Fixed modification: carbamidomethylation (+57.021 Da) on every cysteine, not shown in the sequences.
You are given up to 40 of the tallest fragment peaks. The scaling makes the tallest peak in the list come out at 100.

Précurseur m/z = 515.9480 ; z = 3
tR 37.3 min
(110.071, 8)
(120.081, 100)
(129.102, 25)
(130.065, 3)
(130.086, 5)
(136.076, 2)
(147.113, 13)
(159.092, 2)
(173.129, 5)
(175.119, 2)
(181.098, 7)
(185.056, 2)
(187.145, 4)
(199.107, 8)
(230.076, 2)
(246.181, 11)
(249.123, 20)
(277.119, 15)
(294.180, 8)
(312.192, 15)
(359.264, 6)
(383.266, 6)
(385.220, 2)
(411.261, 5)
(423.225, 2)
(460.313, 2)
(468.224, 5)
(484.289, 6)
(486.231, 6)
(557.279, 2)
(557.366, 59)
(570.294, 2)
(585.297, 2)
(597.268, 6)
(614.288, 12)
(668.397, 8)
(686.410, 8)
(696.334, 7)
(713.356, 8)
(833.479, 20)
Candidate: DNKQAGVFEPTIVK (prob. 99%)
Chemical formula: C69H112N18O22
Error: +1.5 ppm
Bonds covered: 10 of 13
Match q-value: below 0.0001
Organism: Homo sapiens
Stretches of unproven order: D1-N2, K3-Q4, A5-G6
Peak identities:
| m/z | ion |
|---|---|
| 120.081 | imm. F |
| 557.366 | y5 |
| 129.102 | y1-H2O |
| 833.479 | y7 |
| 249.123 | internal FE-CO |
| 277.119 | internal FE |
| 312.192 | internal PTI |
| 147.113 | y1 |
| 614.288 | b6 |
| 246.181 | y2 |
| 294.180 | internal PTI-H2O |
| 686.410 | y6 |
| 199.107 | internal PT |
| 668.397 | y6-H2O |
| 713.356 | b7 |
| 181.098 | internal PT-H2O |
| 696.334 | b7-NH3 |
| 486.231 | b4 |
| 359.264 | y3 |
| 597.268 | b6-NH3 |
| 411.261 | internal PTIV |
| 130.086 | y1-NH3 |
| 468.224 | b4-H2O |
| 460.313 | y4 |
| 385.220 | internal KQAG |
| 230.076 | b2 |

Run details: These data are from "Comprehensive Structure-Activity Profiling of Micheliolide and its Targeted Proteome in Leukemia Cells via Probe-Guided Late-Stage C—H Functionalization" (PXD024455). Organism: Homo sapiens. Recorded for this sample: strain: M9-ENL1; material: cell lysate; extract: neutravidin pull-down with biotinylated micheliolide probe. enzyme=trypsin. These are HCD spectra acquired on Q Exactive Plus.